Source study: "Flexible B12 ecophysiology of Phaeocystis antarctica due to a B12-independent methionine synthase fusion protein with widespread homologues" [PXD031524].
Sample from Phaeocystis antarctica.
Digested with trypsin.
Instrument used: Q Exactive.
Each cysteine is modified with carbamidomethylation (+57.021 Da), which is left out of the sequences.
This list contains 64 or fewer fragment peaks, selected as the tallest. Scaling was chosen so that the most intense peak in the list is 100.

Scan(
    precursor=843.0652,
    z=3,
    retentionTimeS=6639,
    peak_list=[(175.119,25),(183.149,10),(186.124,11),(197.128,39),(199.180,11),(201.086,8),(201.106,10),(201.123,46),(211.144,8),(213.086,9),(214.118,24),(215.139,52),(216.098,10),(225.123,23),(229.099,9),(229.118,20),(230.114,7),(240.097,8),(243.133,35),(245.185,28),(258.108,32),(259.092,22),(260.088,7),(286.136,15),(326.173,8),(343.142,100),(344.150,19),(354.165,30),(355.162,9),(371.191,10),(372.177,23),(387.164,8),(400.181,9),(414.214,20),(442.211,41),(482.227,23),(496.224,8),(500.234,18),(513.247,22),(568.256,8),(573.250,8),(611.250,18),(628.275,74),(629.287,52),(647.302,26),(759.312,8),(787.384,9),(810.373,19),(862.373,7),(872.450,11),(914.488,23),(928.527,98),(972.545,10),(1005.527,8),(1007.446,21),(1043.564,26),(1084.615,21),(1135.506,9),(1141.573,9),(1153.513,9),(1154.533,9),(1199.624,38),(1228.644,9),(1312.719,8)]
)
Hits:
* EIEQFYNTQIEEMPMNVADLI (90%)
Modified residues: none
Formula: C111H171N25O38S2
Theoretical neutral mass: 2526.1658 Da
Error: +3.1 ppm
Intensity explained: 47%
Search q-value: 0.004
Observed mass: 2526.174 Da
Peak labels: {"a2": 215.139, "b2-H2O": 225.123, "b2": 243.133, "y2": 245.185, "int(PMN)": 343.142, "b3-H2O": 354.165, "int(IEQ)": 371.191, "b3": 372.177, "int(NVAD)": 400.181, "int(PMNV)": 442.211, "b4-H2O": 482.227, "b4": 500.234, "int(PMNVA)": 513.247, "int(PMNVAD)": 628.275, "b5-H2O": 629.287, "b5": 647.302, "b6": 810.373, "y8": 872.450, "b8-H2O": 1007.446, "b9-H2O": 1135.506, "b9": 1153.513}